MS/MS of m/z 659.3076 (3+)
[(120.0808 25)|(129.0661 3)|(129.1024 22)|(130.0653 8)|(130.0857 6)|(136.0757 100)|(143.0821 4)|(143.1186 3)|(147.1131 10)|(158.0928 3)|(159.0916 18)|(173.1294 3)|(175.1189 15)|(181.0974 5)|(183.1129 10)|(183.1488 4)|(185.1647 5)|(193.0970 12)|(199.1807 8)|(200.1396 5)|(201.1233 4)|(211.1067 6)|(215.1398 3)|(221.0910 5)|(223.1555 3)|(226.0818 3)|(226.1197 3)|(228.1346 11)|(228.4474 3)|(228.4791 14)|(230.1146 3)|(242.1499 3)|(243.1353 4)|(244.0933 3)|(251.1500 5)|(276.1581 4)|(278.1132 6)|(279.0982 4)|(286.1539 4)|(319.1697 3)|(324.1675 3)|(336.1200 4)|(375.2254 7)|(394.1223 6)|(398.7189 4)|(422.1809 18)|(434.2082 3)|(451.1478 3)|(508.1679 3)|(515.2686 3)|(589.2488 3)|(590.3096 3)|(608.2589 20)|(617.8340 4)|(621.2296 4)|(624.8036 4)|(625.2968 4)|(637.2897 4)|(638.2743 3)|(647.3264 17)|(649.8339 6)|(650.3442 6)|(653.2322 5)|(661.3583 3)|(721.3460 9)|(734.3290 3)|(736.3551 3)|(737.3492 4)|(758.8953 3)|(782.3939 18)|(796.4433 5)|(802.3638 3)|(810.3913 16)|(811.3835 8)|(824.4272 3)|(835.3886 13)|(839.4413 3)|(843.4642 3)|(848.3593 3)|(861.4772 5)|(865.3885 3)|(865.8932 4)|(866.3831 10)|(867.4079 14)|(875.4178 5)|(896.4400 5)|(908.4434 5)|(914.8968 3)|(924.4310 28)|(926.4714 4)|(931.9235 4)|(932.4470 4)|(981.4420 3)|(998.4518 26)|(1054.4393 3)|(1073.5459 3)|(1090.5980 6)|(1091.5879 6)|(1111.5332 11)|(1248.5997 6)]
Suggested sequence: LNQENEHIYNLWCSGR - almost certain, 99%
Precursor error: +0.2 ppm
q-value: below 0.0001
Protein: PAT complex subunit CCDC47 (CCDC47, Q96A33)
Position in protein: 197-212
Organism: Homo sapiens
Order taken from the database: Q3-E6, S14-G15
Explained peaks:
Y immonium: 136.08
y1-NH3: 158.09
W immonium: 159.09
y1: 175.12
a2: 200.14
b2-NH3: 211.11
internal-HI-CO: 223.16
internal-EN-H2O: 226.08
b2: 228.13
internal-EN: 244.09
internal-HI: 251.15
internal-YN: 278.11
y3: 319.17
y4: 422.18
y5: 608.26
y10²⁺: 624.80
y6: 721.35
y12-H2O²⁺: 737.35
y13-NH3²⁺: 802.36
y7: 835.39
b7-NH3: 848.36
b7: 865.39
y14-H2O²⁺: 865.89
y14-NH3²⁺: 866.38
y15²⁺: 931.92
y8-NH3: 981.44
y8: 998.45
y9: 1111.53
y10: 1248.60

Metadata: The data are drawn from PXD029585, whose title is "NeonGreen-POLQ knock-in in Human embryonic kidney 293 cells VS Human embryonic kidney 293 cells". In terms of species, the sample is from Homo sapiens. Sample details: strain: HEK-293T; material: nuclear extract; extract: mNeonGreen-Trap immunoprecipitation. Protease for the digest: trypsin. The mass spectrometer used was Orbitrap Exploris 480, with HCD as the fragmentation method.